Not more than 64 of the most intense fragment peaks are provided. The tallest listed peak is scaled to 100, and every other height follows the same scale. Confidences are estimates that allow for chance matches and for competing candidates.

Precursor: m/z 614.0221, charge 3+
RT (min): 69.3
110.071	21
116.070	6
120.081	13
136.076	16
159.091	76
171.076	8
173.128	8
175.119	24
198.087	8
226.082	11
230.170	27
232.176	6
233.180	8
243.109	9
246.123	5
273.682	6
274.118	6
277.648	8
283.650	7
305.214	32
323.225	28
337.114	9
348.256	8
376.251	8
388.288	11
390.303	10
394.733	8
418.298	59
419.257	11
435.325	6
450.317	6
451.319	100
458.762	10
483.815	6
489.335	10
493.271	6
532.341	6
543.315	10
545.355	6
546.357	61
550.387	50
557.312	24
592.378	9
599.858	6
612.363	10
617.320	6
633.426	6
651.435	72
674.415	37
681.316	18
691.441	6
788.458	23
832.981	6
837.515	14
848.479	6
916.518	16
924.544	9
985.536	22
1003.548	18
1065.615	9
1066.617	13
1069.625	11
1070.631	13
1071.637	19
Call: [+304.2071]-LQQNQSWTVK[+304.2071] [99%]
PTMs: a TMTpro tag on the N-terminus and a TMTpro tag on K10 | Elemental formula: C70[13C]14H136N18[15N]4O23 | Bond coverage: 9 of 9 | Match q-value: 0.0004 | Observed mass: 1839.044 Da | Residues the ladder does not order: none
Identified fragments: 159.091 imm(W), 243.109 int QN, 246.123 int SW-CO, 274.118 int SW, 305.214 whole tag, 390.303 a_1+, 418.298 b_1+, 419.257 y_4++, 451.319 y_1+, 546.357 b_2+, 550.387 y_2+, 633.426 y_3-H2O+, 651.435 y_3+, 674.415 b_3+, 788.458 b_4+, 837.515 y_4+, 916.518 b_5+, 924.544 y_5+, 985.536 b_6-H2O+, 1003.548 b_6+

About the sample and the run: The material is from Homo sapiens. Protein cleavage by trypsin. Instrument used: Orbitrap Exploris 480. Fragmentation used: HCD.